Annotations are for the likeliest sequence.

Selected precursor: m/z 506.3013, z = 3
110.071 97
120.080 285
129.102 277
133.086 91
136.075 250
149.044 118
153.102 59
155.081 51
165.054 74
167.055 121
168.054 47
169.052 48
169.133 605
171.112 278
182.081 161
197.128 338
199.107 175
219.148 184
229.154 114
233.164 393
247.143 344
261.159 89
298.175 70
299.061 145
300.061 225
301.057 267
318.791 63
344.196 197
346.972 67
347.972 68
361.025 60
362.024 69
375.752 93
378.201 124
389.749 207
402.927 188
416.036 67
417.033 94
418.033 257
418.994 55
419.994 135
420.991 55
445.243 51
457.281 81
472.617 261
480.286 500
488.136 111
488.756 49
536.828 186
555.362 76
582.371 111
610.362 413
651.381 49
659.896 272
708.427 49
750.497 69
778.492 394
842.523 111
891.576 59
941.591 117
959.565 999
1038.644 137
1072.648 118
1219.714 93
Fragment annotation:
mz,ion
182.081,y1
378.201,y3
959.565,y8
480.286,y8 2+
1072.648,y9
536.828,y9 2+
1219.714,y10
610.362,y10 2+
659.896,y11 2+
708.427,y12 2+
472.617,y12 3+
199.107,b2
298.175,b3
445.243,b4
651.381,y11-NH3 2+
171.112,a2
344.196,int PVF
457.281,int PVFI
582.371,int PLRSK
120.080,imm. F
136.075,imm. Y
Top hit: TPVFIPLRSKPVY - high, 99%
Mods: none
Chemical formula: C74H117N17O17
Calculated monoisotopic mass: 1515.8813 Da
Precursor mass error: +0.5 ppm
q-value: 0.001
From protein: Kynurenine--oxoglutarate transaminase 3 (KYAT3, Q6YP21)
Protein positions: 172-184
Taxon: Homo sapiens
Measured neutral mass: 1515.882 Da

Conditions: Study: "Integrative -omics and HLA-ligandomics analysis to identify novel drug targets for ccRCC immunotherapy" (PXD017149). Sample source (organism): Homo sapiens. Sample details: material: tumor tissue; clinical group: clear cell renal cell carcinoma; extract: HLA class II peptides (Tü39 and L243 immunoprecipitation). Peptides analyzed as is, no protease digest. The peptide ions were fragmented by HCD; the mass spectrometer was LTQ Orbitrap.